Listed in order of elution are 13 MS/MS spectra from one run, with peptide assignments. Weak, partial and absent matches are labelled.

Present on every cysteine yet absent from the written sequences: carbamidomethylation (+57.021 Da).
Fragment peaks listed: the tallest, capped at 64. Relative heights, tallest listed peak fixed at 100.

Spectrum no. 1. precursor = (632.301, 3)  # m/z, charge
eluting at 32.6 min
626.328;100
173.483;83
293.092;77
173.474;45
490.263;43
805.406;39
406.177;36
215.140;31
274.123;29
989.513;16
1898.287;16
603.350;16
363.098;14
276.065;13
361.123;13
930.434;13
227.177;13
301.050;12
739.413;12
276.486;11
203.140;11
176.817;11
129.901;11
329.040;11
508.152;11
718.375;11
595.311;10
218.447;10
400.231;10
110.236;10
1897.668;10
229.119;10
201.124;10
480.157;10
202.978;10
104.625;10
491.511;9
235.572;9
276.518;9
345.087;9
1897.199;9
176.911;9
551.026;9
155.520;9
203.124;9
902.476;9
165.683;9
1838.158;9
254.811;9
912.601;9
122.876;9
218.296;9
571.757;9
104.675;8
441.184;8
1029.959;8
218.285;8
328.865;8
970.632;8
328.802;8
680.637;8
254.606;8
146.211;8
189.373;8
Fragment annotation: 201.124 y2-NH3, 215.140 a2, 490.263 y5, 603.350 y6, 718.375 y7, 805.406 y8
Peptide call: ELSTTVEDSQSDIGSQAK (0.60)
Precursor neutral mass: 1893.881 Da

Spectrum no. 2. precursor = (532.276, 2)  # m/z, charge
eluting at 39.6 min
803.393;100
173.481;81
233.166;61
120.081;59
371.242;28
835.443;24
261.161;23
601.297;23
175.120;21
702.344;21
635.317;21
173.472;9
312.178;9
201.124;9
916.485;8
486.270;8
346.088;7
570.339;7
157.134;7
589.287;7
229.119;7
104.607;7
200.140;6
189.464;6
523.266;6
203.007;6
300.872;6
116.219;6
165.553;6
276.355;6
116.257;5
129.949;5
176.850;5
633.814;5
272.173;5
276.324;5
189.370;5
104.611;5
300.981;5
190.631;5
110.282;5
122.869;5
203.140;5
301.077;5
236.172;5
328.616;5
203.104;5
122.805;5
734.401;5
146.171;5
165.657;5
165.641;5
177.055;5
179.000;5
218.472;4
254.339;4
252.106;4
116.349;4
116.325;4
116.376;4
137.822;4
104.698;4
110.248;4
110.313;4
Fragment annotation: 120.081 Imm-F, 175.120 y1, 203.104 int. TT, 233.166 a2, 261.161 b2, 272.173 y2, 371.242 y3, 486.270 y4, 523.266 parent-H2O²⁺, 601.297 y5, 702.344 y6, 803.393 y7, 916.485 y8
Peptide call: FLTTDDVPR (0.99)
Mods: none; Bonds covered: 8 of 8; Precursor neutral mass: 1062.537 Da

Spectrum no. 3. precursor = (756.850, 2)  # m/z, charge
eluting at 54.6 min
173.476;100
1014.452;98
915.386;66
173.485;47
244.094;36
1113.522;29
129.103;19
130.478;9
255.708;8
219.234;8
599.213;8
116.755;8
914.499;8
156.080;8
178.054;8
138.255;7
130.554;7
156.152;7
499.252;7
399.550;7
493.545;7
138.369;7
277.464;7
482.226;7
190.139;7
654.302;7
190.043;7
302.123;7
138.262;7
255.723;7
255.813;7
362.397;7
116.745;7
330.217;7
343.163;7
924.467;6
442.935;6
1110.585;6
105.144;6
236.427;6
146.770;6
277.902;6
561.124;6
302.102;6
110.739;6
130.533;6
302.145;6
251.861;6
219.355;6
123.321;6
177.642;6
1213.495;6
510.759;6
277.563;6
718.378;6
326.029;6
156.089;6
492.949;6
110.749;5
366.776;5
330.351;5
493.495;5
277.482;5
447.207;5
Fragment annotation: 129.103 a2, 343.163 int. VDQ, 482.226 b5-NH3, 499.252 b5, 654.302 y5, 915.386 y7, 1014.452 y8, 1113.522 y9
Peptide call: GVDQVVCTYAMNR (0.90)
Mods: only the fixed ones; Bonds covered: 4 of 12; Precursor neutral mass: 1511.685 Da

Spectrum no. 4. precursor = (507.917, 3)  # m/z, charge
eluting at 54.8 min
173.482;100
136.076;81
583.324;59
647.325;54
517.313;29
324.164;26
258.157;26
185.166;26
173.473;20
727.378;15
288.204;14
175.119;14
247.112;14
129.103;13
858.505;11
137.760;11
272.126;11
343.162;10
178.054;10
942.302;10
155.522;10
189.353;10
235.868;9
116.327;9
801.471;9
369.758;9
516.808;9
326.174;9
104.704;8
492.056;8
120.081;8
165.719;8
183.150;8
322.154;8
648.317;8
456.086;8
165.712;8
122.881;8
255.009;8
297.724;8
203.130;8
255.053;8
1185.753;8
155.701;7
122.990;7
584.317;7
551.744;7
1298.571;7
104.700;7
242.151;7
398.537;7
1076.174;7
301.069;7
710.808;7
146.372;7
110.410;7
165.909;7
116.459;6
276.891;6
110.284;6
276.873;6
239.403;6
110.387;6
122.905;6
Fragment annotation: 136.076 Imm-Y, 175.119 y1, 258.157 y2-CH4SO, 322.154 y2, 324.164 y5²⁺, 326.174 int. PLD, 343.162 b3, 583.324 y5-CH4SO, 647.325 y5
Peptide call: ENVIQAGYPLDM[+15.9949]R (0.90)
Mods: oxidation on M12; Bonds covered: 4 of 12; Precursor neutral mass: 1520.729 Da

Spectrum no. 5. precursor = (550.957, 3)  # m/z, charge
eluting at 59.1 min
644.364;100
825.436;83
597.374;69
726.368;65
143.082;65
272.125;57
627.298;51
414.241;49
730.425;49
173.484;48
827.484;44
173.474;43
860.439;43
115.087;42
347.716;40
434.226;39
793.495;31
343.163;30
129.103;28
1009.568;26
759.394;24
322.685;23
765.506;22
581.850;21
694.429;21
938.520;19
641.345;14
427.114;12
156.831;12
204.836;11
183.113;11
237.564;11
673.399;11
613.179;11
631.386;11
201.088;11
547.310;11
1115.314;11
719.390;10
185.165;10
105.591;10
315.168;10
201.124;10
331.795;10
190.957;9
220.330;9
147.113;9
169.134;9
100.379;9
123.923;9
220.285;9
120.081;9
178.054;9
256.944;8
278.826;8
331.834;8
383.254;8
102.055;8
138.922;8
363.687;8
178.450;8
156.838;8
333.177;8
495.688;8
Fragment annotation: 102.055 Imm-E, 115.087 a2, 143.082 b2, 272.125 b3, 343.163 int. GVDA, 363.687 y7²⁺, 627.298 y6, 726.368 y7, 825.436 y8, 938.520 y9
Peptide call: AAEVGVDAIVVSNHGGR (0.90)
Mods: none; Bonds covered: 6 of 16; Precursor neutral mass: 1649.849 Da

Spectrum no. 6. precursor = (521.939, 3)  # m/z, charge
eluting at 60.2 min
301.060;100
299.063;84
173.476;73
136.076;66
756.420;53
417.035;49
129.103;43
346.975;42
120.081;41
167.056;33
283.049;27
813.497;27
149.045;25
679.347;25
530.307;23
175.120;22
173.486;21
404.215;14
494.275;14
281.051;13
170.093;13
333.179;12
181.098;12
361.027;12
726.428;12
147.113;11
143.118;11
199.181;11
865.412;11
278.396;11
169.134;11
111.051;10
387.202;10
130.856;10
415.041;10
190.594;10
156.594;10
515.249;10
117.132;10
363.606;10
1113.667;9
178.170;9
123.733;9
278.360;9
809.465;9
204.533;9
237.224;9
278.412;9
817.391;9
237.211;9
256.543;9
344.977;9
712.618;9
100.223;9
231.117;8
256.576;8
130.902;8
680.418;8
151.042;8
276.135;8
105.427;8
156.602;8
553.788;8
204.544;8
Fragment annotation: 120.081 Imm-F, 129.103 y1-H2O, 147.113 y1, 333.179 y3, 404.215 y4, 515.249 y5-NH3, 679.347 y6, 756.420 b8, 865.412 y8
Peptide call: AKVISAEGEFQAADK (0.90)
Mods: none; Bonds covered: 6 of 14; Precursor neutral mass: 1562.795 Da

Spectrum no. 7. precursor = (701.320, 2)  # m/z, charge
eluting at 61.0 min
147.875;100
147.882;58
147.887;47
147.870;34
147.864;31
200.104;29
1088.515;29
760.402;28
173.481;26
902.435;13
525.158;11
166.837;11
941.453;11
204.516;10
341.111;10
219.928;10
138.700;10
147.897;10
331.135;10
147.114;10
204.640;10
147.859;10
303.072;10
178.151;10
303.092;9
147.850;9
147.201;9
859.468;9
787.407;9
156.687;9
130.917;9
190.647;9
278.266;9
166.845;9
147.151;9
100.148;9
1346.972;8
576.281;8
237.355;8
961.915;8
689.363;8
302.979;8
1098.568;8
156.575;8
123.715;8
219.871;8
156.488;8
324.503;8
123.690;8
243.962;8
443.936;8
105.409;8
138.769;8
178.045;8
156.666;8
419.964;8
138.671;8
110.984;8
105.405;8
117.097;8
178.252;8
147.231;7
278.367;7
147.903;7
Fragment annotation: 147.114 y1, 341.111 b4, 525.158 b6-H2O, 576.281 y5, 689.363 y6, 760.402 y7, 859.468 y8
Peptide call: [-17.0265]-QGGDSDVALDGAWK (0.90)
Mods: cyclisation to pyroglutamate on the N-terminus; Bonds covered: 6 of 13; Precursor neutral mass: 1400.625 Da
Probably mixed in: GAAIWDEQGNALR, 2+, precursor 700.85. Ions: 200.104 b3, 787.407 y7, 902.435 y8, 1088.515 y9

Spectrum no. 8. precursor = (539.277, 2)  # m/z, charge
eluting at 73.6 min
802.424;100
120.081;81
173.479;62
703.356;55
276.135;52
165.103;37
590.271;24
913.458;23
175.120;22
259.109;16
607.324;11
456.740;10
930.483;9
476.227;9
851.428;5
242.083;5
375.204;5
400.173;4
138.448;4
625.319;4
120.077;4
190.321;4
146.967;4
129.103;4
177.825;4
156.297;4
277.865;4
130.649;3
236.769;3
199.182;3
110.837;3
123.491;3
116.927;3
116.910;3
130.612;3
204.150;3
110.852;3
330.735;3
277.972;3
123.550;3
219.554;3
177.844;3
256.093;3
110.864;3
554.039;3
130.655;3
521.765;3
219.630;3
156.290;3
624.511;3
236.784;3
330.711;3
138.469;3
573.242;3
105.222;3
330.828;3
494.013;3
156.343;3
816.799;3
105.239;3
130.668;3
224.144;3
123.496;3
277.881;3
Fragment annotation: 120.081 Imm-F, 175.120 y1, 259.109 b2-NH3, 276.135 b2, 375.204 b3, 456.740 y7-H2O²⁺, 476.227 y3, 573.242 y4-NH3, 590.271 y4, 703.356 y5, 802.424 y6, 913.458 y7-NH3, 930.483 y7
Peptide call: FQVLNWDR (0.99)
Mods: none; Bonds covered: 6 of 7; Precursor neutral mass: 1076.539 Da

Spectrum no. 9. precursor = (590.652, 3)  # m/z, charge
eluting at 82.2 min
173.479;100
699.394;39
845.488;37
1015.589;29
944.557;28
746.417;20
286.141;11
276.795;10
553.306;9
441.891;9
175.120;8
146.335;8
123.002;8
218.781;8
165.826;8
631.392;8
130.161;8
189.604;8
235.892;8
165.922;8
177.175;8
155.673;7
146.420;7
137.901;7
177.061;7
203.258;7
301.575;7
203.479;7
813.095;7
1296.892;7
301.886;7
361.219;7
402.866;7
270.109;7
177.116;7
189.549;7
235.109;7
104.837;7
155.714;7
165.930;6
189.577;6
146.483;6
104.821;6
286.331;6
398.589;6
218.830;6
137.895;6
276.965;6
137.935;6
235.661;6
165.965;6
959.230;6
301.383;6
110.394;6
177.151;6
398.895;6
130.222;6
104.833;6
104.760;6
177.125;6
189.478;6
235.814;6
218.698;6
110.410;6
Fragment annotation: 175.120 y1, 270.109 int. PGD, 286.141 b3, 631.392 y6, 699.394 y14²⁺, 746.417 y7, 845.488 y8, 944.557 y9, 1015.589 y10
Peptide call: GDLSPGDLAVVDIASGKR (0.90)
Mods: none; Bonds covered: 8 of 17; Precursor neutral mass: 1768.934 Da

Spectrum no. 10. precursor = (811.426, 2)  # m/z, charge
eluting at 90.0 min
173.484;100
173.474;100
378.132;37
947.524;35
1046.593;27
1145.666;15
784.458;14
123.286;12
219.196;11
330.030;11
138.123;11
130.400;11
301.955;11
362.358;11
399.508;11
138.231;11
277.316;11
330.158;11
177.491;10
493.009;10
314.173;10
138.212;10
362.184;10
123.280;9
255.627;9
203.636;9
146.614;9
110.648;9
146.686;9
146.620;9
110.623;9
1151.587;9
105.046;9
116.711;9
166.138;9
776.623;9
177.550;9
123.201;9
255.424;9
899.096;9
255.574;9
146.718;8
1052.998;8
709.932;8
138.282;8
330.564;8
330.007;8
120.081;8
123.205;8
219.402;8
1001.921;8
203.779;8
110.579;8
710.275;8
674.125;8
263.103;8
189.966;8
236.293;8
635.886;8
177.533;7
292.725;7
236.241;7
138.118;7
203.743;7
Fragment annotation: 120.081 Imm-F, 263.103 b2, 378.132 b3, 784.458 y7, 947.524 y8, 1046.593 y9, 1145.666 y10
Peptide call: FDDVVVYPLQDALK (0.90)
Mods: none; Bonds covered: 6 of 13; Precursor neutral mass: 1620.837 Da

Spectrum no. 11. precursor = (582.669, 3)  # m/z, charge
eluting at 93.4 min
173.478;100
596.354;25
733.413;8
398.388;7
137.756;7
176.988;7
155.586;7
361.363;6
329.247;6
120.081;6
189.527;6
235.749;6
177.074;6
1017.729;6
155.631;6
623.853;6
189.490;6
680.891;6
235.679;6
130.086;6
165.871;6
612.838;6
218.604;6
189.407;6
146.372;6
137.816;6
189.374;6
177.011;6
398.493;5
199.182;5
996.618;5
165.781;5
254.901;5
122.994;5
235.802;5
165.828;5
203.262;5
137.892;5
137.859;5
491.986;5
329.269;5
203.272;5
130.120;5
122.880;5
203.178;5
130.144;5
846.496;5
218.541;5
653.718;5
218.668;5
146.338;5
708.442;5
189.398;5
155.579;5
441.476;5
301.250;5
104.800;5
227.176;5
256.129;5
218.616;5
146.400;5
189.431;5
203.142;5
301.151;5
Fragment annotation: 256.129 b3-H2O, 596.354 y6, 623.853 y12²⁺, 733.413 y7, 846.496 y8
Peptide call: TTALLEASLLHPAPGVR (0.90)
Mods: none; Bonds covered: 4 of 16; Precursor neutral mass: 1744.985 Da

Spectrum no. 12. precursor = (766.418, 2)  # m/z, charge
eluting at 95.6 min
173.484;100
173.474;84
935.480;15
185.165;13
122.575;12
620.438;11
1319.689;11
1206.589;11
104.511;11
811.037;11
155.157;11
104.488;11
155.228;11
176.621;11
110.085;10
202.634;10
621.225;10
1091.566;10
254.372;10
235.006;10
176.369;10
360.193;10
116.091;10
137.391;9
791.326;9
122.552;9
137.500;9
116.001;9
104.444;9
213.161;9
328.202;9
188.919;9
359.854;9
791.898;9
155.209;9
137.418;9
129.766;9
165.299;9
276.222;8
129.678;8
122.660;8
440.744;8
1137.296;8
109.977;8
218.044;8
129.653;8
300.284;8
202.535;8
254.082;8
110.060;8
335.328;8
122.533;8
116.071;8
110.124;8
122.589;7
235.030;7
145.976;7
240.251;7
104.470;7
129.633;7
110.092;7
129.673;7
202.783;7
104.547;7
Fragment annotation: 185.165 a2, 213.161 b2, 935.480 y8, 1091.566 y10, 1206.589 y11, 1319.689 y12
Peptide call: VIIDGVGGLYSWPR (0.90)
Mods: none; Bonds covered: 4 of 13; Precursor neutral mass: 1530.821 Da

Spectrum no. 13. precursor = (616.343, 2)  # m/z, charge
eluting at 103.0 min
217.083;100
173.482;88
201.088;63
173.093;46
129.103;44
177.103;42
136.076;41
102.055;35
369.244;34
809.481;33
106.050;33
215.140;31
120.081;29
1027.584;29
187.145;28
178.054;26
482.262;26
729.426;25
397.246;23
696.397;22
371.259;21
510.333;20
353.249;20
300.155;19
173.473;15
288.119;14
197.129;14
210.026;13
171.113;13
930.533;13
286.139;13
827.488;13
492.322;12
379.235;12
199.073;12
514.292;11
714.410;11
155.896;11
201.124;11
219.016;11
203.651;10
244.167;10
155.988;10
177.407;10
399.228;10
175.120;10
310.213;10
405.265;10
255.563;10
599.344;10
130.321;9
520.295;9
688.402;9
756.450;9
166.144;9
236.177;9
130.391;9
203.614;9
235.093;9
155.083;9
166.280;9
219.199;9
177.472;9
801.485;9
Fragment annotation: 102.055 Imm-E, 106.050 y1, 187.145 a2, 197.129 b2-H2O, 215.140 b2, 217.083 y2-H2O, 235.093 y2, 286.139 int. DAV, 288.119 y3-H2O, 300.155 int. LDA, 310.213 b3-H2O, 397.246 b4-H2O, 399.228 int. LDAV, 510.333 b5-H2O, 756.450 b7, 809.481 b8-H2O, 827.488 b8
Peptide call: LTISLLDAVAES (0.90)
Mods: none; Bonds covered: 5 of 11; Precursor neutral mass: 1230.671 Da

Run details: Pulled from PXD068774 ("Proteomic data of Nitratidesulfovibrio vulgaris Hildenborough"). Source organism: Nitratidesulfovibrio vulgaris str. Hildenborough. The study examines how the sulfonamide antibiotic sulfamethoxazole (SMX) affects the physiology and proteome of the sulfate-reducing bacterium Nitratidesulfovibrio vulgaris Hildenborough, which transforms SMX anaerobically. Triplicate cultures grown on hydrogen plus acetate with sulfate, with or without 100 µM SMX, and SMX cultures grown with lactate and sulfate were harvested in stationary phase for label-free shotgun proteomics. Sample conditions: strain: Hildenborough DSM 644; material: whole cell pellet; treatment: no sulfamethoxazole; dose: 0 µM; medium: hydrogen, acetate, sulfate; time: day 31, late stationary phase; extract: tryptic digest of crude extract. Proteolytic enzyme: trypsin. Instrument = Orbitrap Fusion; fragmentation = HCD.